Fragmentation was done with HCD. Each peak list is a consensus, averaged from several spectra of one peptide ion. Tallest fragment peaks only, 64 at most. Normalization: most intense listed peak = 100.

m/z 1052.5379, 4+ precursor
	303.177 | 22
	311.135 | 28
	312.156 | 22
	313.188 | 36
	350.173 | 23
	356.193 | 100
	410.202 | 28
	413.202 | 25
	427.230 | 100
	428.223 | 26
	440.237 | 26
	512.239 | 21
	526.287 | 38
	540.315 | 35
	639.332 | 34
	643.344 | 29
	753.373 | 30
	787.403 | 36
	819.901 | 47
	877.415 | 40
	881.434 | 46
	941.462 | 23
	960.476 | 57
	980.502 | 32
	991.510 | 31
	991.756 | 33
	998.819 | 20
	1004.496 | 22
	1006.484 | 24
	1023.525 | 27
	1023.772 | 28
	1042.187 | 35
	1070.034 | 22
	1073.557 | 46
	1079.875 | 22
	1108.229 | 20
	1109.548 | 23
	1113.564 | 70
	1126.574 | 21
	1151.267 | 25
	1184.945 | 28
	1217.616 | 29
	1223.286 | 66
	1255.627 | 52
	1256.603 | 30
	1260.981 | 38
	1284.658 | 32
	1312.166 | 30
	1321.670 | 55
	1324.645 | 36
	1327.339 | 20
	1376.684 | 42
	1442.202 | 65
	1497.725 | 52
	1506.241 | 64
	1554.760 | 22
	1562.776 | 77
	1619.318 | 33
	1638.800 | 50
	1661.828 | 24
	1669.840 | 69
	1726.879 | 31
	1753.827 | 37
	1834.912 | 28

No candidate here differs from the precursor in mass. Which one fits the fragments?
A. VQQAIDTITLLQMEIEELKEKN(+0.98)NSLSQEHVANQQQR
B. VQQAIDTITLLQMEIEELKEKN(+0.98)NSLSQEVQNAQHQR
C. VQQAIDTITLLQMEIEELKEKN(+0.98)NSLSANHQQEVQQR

Best fit: B
b and y ions with a match: 33 for A, 36 for B and 32 for C.

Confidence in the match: very likely
Other possibilities: VQQAIDTITLLQMEIEELKEKNN(+0.98)SLSQEVQNAQHQR [long shot]
Fragment matches, taking the likeliest candidate:
  303.177 y2
  313.188 internal-QAI
  356.193 b3
  410.202 b4-NH3
  413.202 y10³⁺
  427.230 b4
  440.237 y3
  540.315 b5
  639.332 y5
  753.373 y6
  819.901 y14²⁺
  877.415 y15²⁺
  881.434 y7
  941.462 y16²⁺
  980.502 y8
  1004.496 y25³⁺
  1042.187 y26³⁺
  1070.034 y18²⁺
  1079.875 y27³⁺
  1109.548 y9
  1113.564 y28³⁺
  1126.574 y19²⁺
  1151.267 y29³⁺
  1184.945 y30³⁺
  1223.286 y31³⁺
  1255.627 y21²⁺
  1260.981 y32³⁺
  1284.658 y33³⁺
  1312.166 y22²⁺
  1324.645 y11
  1327.339 y34³⁺
  1376.684 y23²⁺
  1497.725 y25-NH3²⁺
  1506.241 y25²⁺
  1562.776 y26²⁺
  1619.318 y27²⁺
  1638.800 y14
  1669.840 y28²⁺
  1753.827 y15